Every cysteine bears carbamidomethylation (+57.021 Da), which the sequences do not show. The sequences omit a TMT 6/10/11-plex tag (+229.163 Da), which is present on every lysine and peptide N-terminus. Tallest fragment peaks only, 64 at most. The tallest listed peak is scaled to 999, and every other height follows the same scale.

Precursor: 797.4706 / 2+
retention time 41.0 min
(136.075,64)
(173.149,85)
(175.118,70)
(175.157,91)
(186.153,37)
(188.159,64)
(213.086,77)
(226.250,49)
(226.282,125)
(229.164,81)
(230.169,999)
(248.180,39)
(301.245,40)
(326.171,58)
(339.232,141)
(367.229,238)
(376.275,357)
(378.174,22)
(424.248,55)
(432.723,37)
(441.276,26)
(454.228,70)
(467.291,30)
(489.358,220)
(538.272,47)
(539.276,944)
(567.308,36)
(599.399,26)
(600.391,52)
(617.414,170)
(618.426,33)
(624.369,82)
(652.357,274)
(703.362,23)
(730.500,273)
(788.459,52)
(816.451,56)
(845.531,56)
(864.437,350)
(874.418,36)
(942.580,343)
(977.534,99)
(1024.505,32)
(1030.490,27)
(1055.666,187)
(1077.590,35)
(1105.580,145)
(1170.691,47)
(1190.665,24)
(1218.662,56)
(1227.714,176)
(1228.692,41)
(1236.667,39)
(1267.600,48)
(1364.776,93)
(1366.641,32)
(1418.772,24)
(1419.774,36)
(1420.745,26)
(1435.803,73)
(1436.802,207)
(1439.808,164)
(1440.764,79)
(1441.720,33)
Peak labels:
mz,ion
376.275,y1
489.358,y2
617.414,y3
730.500,y4
845.531,y5
942.580,y6
1055.666,y7
1170.691,y8
1227.714,y9
367.229,b1
424.248,b2
539.276,b3
652.357,b4
864.437,b6
432.723,b6++
977.534,b7
1105.580,b8
1218.662,b9
600.391,y3-NH3
339.232,a1
624.369,a4
1077.590,a8
1190.665,a9
788.459,precursor-H2O++
213.086,internal-PD
326.171,internal-DLP
454.228,internal-PDIQ
567.308,internal-PDIQI
230.169,cleaved tag
Peptide candidates:
  HGDLPDIQIK (99%)
Modified residues: only the fixed ones; Molecular formula: C66[13C]8H122N16[15N]2O20; Theoretical neutral mass: 1592.9292 Da; Precursor mass error: -1.6 ppm; Share of listed intensity explained: 74%; Bonds covered: 9 of 9; Protein's organism: Homo sapiens; Order not shown by the fragments: none

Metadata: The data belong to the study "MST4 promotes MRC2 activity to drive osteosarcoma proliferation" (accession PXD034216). Biological source: Homo sapiens. Experimental condition: strain: SaOS-2; material: osteosarcoma cells; tmt mix: MST4 overexpression and empty vector control, three replicates each. Protease: trypsin. Instrument and fragmentation method: Orbitrap Fusion, HCD.